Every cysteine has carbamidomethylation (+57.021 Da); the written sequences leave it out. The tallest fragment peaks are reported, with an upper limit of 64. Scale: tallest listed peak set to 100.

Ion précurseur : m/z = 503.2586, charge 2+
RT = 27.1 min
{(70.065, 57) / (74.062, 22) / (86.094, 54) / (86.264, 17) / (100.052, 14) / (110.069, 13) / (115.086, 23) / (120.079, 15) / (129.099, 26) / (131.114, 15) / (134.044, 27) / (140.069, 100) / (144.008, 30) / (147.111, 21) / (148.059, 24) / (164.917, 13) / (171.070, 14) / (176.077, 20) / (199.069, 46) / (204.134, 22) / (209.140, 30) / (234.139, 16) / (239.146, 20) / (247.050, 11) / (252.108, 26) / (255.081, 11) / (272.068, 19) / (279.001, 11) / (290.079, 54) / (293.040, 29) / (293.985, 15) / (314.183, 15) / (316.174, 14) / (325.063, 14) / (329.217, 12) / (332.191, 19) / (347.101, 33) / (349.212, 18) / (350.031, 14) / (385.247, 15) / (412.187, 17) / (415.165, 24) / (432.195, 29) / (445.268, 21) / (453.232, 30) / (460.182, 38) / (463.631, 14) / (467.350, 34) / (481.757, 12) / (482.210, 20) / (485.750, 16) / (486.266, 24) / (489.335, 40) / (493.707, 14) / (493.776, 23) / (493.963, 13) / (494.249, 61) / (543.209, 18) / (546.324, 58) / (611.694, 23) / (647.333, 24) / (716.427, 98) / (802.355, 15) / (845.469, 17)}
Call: CEGLTIQGK
Conf.: 99%
Mods: only the fixed ones
Molecular formula: C41H72N12O15S
Theoretical neutral mass: 1004.4961 Da
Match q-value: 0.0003
Observed mass: 1004.503 Da
Residues whose order the peaks leave open: none
Ion assignments: 86.094 immonium L/I | 147.111 y1 | 204.134 y2 | 272.068 b2-H2O | 290.079 b2 | 314.183 y3-H2O | 332.191 y3 | 347.101 b3 | 445.268 y4 | 460.182 b4 | 494.249 prec-H2O++ | 546.324 y5 | 716.427 y7 | 845.469 y8

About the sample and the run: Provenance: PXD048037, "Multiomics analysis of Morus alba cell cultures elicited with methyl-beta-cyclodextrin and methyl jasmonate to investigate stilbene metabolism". The sample material stems from Morus alba. Sample details: material: suspension culture cells; extract: total protein, phenol extraction, tryptic digest. The proteins were cleaved with trypsin. Recorded with CID fragmentation (instrument: 6550 iFunnel Q-TOF LC/MS).